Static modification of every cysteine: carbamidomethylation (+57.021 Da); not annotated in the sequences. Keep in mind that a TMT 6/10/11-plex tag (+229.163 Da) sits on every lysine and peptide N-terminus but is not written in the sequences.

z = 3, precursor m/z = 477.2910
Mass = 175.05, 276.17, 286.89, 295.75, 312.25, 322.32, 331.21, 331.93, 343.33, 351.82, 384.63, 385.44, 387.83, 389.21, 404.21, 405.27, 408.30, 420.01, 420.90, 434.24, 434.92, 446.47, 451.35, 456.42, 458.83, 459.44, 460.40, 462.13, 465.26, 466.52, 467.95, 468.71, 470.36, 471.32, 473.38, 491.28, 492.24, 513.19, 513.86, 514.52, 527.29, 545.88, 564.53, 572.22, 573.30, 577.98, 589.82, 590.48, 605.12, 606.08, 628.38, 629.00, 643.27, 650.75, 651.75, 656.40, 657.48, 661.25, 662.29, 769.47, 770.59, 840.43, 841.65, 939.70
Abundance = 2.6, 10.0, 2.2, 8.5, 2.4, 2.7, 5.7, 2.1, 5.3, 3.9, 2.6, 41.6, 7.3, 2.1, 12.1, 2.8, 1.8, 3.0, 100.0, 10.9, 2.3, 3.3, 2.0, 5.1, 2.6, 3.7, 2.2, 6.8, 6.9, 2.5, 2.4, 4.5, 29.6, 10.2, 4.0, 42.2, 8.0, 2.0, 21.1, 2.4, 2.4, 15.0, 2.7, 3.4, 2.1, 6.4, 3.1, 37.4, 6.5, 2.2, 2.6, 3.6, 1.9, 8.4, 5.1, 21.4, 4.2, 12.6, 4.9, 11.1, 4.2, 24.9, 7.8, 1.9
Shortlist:
#1 ILAELAVSQTR [0.99]
Chemical formula: C60[13C]4H113N16[15N]O19
Calculated monoisotopic mass: 1428.8503 Da
Precursor error: +0.6 ppm
Bonds covered: 10 of 10
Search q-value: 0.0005
Protein: Oligoendopeptidase f (PAPYR_5209, A0ABQ8UMJ6)
Location: 574-584
Precursor neutral mass: 1428.851 Da
Specificity: one end was not made by the enzyme
Identified fragments: 175.05 (y1+) | 276.17 (y2+) | 295.75 (y5++) | 331.21 (y6++) | 343.33 (b1+) | 385.44 (b5++) | 387.83 (y7++) | 404.21 (y3+) | 405.27 (y3+ M+1) | 420.90 (b6++) | 456.42 (b2+) | 470.36 (b7++) | 491.28 (y4+) | 492.24 (y4+ M+1) | 513.86 (b8++) | 527.29 (b3+) | 577.98 (b9++) | 590.48 (y5+) | 656.40 (b4+) | 657.48 (b4+ M+1) | 661.25 (y6+) | 662.29 (y6+ M+1) | 769.47 (b5+) | 770.59 (b5+ M+1) | 840.43 (b6+) | 939.70 (b7+)

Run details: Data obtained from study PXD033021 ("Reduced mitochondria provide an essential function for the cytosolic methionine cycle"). The sample analysed here came from Paratrimastix pyriformis. Sample details: material: cells; tmt channels: differential centrifugation subcellular fractions (LOPIT). Digestion enzyme: trypsin. The measurements used Orbitrap Fusion as the mass spectrometer and CID for fragmentation. Fragment masses are of low resolution, good to about 0.5 m/z.